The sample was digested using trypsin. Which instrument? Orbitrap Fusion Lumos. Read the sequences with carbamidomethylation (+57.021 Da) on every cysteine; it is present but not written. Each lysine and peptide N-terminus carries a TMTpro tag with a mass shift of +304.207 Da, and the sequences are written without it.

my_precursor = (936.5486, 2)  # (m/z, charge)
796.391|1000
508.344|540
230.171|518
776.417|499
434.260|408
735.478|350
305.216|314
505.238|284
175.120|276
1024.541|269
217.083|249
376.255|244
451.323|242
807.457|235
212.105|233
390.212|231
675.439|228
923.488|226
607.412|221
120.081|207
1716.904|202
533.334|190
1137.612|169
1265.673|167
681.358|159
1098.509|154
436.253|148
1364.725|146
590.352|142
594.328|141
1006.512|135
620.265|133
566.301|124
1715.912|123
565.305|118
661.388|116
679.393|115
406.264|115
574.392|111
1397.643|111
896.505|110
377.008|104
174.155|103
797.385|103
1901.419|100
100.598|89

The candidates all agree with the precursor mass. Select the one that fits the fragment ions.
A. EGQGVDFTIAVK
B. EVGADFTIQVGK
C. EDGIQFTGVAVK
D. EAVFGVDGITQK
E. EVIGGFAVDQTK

B, peptide EVGADFTIQVGK.

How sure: 99%
Peaks accounted for: y2 at 508.34, b5 at 776.42, b1 at 434.26, y4 at 735.48, cleaved tag at 305.22, b7 at 1024.54, y1 at 451.32, b6 at 923.49, y3 at 607.41, imm(F) at 120.08, b2 at 533.33, b8 at 1137.61, b9 at 1265.67, b10 at 1364.73, b3 at 590.35, b7-H2O at 1006.51, b4 at 661.39, a1 at 406.26